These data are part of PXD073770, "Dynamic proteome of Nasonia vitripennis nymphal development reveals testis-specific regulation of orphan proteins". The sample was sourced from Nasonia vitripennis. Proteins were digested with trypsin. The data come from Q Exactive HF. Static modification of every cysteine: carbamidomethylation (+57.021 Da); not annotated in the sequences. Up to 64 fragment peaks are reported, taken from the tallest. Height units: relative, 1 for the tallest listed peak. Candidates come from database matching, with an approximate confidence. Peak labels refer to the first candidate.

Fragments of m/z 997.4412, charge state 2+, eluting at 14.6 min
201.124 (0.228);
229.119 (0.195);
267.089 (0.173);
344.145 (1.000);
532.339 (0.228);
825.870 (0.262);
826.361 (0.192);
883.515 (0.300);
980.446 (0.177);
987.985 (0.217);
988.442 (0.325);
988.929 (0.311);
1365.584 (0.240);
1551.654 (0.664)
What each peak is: y_4 = 532.339, y_11 = 1365.584, y_13 +GE = 1551.654, y_14^2 +V = 825.870, b_2 +VE = 229.119, b_3 +D = 344.145, a_2 = 201.124, precursor-18^2 = 988.442, precursor-17^2 = 988.929
Candidate: VEDVGEDEEEDTDKEKK [90%]
Theoretical neutral mass: 1992.8648 Da
Precursor mass error: +1.6 ppm
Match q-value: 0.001
Protein match: Heat shock protein 83 (A0A7M7GKI1)
Organism: Nasonia vitripennis
Precursor neutral mass: 1992.868 Da
Order not fixed by the main ion series: V1-E2, G5-E6, D7-D13, K14-K17